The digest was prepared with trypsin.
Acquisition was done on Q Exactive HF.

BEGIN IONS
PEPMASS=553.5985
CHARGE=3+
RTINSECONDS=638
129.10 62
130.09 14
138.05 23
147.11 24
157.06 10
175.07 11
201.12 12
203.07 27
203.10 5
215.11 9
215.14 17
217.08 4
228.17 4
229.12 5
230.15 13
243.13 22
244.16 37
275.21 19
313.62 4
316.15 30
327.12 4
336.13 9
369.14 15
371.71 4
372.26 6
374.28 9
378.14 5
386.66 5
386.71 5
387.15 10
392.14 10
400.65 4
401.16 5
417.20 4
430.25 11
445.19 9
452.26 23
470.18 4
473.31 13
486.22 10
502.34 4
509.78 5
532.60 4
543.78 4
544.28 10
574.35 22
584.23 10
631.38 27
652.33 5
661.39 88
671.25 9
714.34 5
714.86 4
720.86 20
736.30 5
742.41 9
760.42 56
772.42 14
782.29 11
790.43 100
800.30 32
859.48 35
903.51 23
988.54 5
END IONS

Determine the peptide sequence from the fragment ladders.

The precursor ion at m/z 553.5985 carries charge 3+, so its neutral mass is 1657.774 Da.

y series | from C-terminus | start H2O + H+ (19.018):
y1 147.11: +128.09 = K
y2 275.21: +128.10 = K
y3 374.28: +99.07 = V
y4 502.34: +128.06 = Q
y5 631.38: +129.04 = E
y6 760.42: +129.04 = E
y7 859.48: +99.06 = V
y8 988.54: +129.06 = E
Subtract the last y ion from the whole peptide (MH+): 670.24 = a gap (residues unknown)

b series, reading in from the N-terminus, initial value a proton (1.007):
b ion 470.18: +469.17 = a gap (residues unknown)
b ion 584.23: +114.05 = N
b ion 671.25: +87.02 = S
b ion 800.30: +129.05 = E

Reading, N- to C-terminus: [gap 469.17]NSEVEEQVKK (unresolved stretches are given as masses).

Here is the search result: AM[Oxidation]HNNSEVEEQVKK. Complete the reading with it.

Gap 469.17 -> AM[Oxidation]HN (469.174)
Whole peptide: calculated 1657.773 Da, measured 1657.774.

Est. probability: 0.99
Peak labels:
129.10  y1-H2O
760.42  y6
859.48  y7
800.30  b7
316.15  internal SEV
631.38  y5
147.11  y1
720.86  y12++
275.21  y2
369.14  internal EEQ-H2O
130.09  y1-NH3
430.25  y7++
782.29  b7-H2O
387.15  internal EEQ
584.23  b5
392.14  b7-NH3++
486.22  internal VEEQ
671.25  b6
742.41  y6-H2O
374.28  y3
336.13  b6++
736.30  b7-CH4SO
988.54  y8
652.33  y11++
371.71  y6-H2O++
400.65  b7++
502.34  y4
470.18  b4
327.12  b6-H2O++